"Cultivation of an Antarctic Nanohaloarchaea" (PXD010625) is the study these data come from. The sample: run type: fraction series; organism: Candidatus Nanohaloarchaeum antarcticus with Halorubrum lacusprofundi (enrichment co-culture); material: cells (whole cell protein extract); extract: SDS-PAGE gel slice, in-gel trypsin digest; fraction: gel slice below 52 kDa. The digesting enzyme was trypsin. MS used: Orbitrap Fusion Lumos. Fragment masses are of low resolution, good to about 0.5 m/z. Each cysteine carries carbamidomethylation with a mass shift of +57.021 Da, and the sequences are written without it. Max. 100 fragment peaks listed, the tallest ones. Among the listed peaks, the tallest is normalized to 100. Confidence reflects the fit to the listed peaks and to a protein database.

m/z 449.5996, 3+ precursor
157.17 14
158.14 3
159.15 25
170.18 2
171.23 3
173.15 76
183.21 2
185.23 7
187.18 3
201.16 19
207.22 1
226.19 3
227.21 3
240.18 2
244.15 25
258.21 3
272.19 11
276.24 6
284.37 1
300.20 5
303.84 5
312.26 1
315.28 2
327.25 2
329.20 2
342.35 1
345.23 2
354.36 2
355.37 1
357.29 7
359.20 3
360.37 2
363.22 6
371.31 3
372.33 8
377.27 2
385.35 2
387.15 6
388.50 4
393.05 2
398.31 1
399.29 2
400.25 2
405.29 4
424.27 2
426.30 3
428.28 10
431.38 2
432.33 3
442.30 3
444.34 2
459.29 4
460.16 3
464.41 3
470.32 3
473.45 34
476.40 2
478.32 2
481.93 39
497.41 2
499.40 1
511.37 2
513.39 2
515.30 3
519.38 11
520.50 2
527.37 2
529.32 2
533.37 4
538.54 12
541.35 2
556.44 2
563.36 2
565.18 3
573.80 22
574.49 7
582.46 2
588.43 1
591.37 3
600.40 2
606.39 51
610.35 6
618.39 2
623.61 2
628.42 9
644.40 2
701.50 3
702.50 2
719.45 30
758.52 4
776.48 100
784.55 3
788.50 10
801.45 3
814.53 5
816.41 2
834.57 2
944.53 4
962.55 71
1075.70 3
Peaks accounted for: y2 244.15; y3 372.33; y4 519.38; y5 606.39; y6 719.45; y7 776.48; y8 962.55; y8^2 481.93; y9 1075.70; y9^2 538.54; y10^2 573.80; b2 201.16; b3 272.19; b4 385.35; b6 628.42; b7^2 371.31; y2-H2O 226.19; y6-H2O 701.50; y7-H2O 758.52; y8-H2O 944.53; b6-H2O 610.35; a2 173.15; immonium W 159.15; y4 isotope 520.50; y6-H2O isotope 702.50
What it could be:
- TVALWGLSFKPK (secure, 99%)
PTMs: none | Precursor error: +0.9 ppm | Matched intensity: 67% | Neutral mass: 1345.777 Da | Stretches of unproven order: T1-V2, P11-K12